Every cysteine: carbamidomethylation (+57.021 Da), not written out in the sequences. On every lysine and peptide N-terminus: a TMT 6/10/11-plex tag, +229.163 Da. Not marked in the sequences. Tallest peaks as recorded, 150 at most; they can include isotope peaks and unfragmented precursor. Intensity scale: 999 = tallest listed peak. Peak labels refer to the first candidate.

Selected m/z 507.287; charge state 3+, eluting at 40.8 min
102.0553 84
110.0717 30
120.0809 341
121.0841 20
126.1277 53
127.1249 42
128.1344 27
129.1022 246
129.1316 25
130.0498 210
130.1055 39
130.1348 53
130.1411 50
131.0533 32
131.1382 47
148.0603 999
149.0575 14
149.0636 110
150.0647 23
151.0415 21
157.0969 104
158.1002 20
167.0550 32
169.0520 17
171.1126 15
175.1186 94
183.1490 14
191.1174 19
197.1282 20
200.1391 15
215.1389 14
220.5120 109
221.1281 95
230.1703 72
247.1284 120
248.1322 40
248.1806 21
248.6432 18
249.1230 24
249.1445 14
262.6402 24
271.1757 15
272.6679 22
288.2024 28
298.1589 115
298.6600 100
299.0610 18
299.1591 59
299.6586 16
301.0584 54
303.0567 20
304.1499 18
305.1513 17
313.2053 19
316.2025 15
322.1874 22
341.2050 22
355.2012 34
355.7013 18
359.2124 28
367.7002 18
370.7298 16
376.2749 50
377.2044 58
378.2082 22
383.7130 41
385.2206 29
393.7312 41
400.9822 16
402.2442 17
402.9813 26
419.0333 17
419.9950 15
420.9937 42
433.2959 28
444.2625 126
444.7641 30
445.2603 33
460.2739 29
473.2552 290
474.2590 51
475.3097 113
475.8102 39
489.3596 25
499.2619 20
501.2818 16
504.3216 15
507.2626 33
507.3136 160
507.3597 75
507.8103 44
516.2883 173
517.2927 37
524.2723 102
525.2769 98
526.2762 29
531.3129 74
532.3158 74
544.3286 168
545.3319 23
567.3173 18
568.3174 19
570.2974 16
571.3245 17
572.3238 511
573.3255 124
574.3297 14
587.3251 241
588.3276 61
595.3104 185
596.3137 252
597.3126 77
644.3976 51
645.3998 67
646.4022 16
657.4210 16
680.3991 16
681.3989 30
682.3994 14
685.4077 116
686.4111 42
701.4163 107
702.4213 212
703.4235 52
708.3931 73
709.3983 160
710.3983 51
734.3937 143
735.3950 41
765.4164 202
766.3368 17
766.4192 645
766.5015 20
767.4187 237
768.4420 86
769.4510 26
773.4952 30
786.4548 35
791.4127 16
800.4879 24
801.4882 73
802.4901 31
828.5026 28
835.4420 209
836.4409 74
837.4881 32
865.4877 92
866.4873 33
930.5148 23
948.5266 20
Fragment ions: 572.3238 b(3), 120.0809 Imm-F, 473.2552 b(2), 587.3251 y(5), 835.4420 y(7), 516.2883 y(4), 544.3286 a(3), 734.3937 y(6), 573.3255 b(3) iso1, 685.4077 b(4), 175.1186 y(1), 768.4420 b(5)-H2O, 102.0553 Imm-E, 836.4409 y(7) iso1, 230.1703 cleaved tag, 588.3276 y(5) iso1, 126.1277 tag reporter, 130.1348 tag reporter, 474.2590 b(2) iso1, 130.1411 tag reporter, 131.1382 tag reporter, 127.1249 tag reporter, 686.4111 b(4) iso1, 735.3950 y(6) iso1, 517.2927 y(4) iso1, 786.4548 b(5), 445.2603 a(2), 385.2206 y(3)-NH3, 288.2024 y(2), 359.2124 b(1), 128.1344 tag reporter, 769.4510 b(5)-H2O iso1, 129.1316 tag reporter, 545.3319 a(3) iso1, 930.5148 y(8)-H2O, 948.5266 y(8), 499.2619 y(4)-NH3, 121.0841 Imm-F iso1, 367.7002 y(6)++, 402.2442 y(3), 570.2974 y(5)-NH3, 501.2818 prec-H2O+++, 271.1757 y(2)-NH3, 574.3297 b(3) iso2
Matches:
1) ENVLTFANNIR (confidence 0.99)
Molecular formula: C64[13C]4H111N18[15N]O20
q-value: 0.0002
Measured neutral mass: 1518.839 Da
Order not shown by the fragments: none
Probably mixed in: M(ox)FAIGVE/2 at m/z 506.27, with 148.0603 y(1), 247.1284 y(2), 304.1499 y(3), 524.2723 b(2), 595.3104 b(3), 708.3931 b(4), 765.4164 b(5)

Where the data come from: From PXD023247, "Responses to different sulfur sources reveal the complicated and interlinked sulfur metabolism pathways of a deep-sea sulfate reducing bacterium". The biological source of the sample is Oceanidesulfovibrio marinus. Sample details: run type: fraction series; strain: CS1; material: cells. Digest: trypsin. The instrument was Q Exactive Plus, and the fragmentation method was HCD.